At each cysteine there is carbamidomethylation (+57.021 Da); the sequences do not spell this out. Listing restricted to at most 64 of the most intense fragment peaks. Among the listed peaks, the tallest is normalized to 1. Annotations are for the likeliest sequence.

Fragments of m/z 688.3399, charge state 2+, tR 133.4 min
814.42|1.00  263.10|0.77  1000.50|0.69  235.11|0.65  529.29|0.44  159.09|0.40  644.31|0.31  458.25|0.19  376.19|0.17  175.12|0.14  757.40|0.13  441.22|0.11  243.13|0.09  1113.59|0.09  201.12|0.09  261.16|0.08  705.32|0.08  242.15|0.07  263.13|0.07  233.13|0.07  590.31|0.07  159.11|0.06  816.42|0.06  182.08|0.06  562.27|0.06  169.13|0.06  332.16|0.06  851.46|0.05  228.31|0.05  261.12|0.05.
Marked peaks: 175.12 = y1; 458.25 = y3; 529.29 = y4; 644.31 = y5; 757.40 = y6; 814.42 = y7; 1000.50 = y8; 1113.59 = y9; 263.10 = b2; 376.19 = b3; 562.27 = b4; 441.22 = y3-NH3; 235.11 = a2; 261.16 = internal FL; 159.09 = imm. W
Rank 1: DFLWGLDAPWR
Certainty: near certain, 99%
Other candidates: none
Modified residues: none; Elemental formula: C67H90N16O16; Monoisotopic mass: 1374.6721 Da; Mass error: -5.0 ppm; Cleavages seen: 8 of 10; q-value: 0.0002; Precursor neutral mass: 1374.665 Da; Peptide ends: one end was not made by the enzyme; Residues whose order the peaks leave open: D1-F2, P9-W10

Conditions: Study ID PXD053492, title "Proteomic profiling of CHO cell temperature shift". The sample under study is from Cricetulus griseus. Conditions of this sample: strain: CHO-K1 (monoclonal antibody producing); material: cells; medium: SFM-II; treatment: temperature shift to 31 °C. Digestion: trypsin. Instrument: Orbitrap Eclipse, HCD.